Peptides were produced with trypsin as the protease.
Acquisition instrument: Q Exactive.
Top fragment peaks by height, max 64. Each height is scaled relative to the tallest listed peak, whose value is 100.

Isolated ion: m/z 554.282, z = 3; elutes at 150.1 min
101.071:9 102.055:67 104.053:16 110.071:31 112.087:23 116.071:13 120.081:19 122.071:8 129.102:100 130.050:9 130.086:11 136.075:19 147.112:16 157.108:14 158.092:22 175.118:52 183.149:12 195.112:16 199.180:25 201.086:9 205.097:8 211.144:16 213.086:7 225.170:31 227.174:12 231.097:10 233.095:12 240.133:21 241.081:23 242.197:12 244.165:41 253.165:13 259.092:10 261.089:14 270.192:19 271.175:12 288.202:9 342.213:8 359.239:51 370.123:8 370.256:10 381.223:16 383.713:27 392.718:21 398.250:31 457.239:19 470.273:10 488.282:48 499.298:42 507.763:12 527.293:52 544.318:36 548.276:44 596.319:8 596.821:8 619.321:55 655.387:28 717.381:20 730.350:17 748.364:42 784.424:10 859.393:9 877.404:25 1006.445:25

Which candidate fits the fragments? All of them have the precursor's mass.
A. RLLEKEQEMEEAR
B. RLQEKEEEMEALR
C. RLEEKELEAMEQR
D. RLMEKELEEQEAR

RLQEKEEEMEALR, labeled B.

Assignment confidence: 0.99
What each peak is:
immonium Q: 101.071
immonium E: 102.055
immonium M: 104.053
immonium R-NH3: 112.087
y1-H2O: 157.108
y1-NH3: 158.092
y1: 175.118
int(EA): 201.086
int(EE-CO): 231.097
int(EM-CO): 233.095
int(EE-H2O): 241.081
a2: 242.197
b2-NH3: 253.165
int(EE): 259.092
int(EM): 261.089
b2: 270.192
y2-NH3: 271.175
y2: 288.202
y3-NH3: 342.213
y3: 359.239
a3: 370.256
b3-NH3: 381.223
b6-H2O²⁺: 383.713
b6²⁺: 392.718
b3: 398.250
b7²⁺: 457.239
y4-H2O: 470.273
y4: 488.282
a4: 499.298
b4: 527.293
precursor-H2O³⁺: 548.276
y5: 619.321
b5: 655.387
y6-H2O: 730.350
y6: 748.364
b6: 784.424
y7-H2O: 859.393
y7: 877.404
y8: 1006.445